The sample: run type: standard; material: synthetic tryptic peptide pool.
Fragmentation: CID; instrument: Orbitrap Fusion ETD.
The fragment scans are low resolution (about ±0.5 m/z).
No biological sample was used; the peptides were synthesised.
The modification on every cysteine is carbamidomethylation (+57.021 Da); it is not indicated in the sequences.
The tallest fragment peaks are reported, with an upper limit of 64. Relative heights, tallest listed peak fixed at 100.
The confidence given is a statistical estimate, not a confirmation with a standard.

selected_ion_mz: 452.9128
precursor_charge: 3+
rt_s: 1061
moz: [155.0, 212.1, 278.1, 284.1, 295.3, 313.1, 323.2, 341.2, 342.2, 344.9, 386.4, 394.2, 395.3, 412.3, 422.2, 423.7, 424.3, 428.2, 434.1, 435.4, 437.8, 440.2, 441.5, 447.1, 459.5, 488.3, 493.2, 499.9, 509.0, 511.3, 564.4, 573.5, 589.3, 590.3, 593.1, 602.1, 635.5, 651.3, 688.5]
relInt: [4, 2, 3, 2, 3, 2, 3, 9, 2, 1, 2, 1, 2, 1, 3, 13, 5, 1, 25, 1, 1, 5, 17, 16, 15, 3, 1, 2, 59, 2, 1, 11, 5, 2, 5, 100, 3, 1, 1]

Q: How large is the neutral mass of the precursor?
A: That works out to 1355.717 Da: (m/z − 1.00728) × 3.

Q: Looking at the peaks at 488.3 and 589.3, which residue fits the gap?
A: The gap amounts to 101.0; the matching residue is threonine (T) at residue mass 101.0.

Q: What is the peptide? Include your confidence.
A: GPGEVAGTVTGQKR, secure

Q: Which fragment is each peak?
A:
ion	m/z
b2	155.0
b3	212.1
y5^2	295.3
b4-H2O	323.2
b4	341.2
y7-H2O^2	386.4
y7^2	395.3
b5-H2O	422.2
y8^2	423.7
y13^3	434.1
b5	440.2
precursor-H2O^3	447.1
y9^2	459.5
y4	488.3
y10^2	509.0
y11^2	573.5
y5	589.3
y5 M+1	590.3
y12^2	602.1

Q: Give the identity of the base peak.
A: The peak at m/z 602.1 belongs to y12^2, i.e. the last 12 residues (GEVAGTVTGQKR), charge 2+.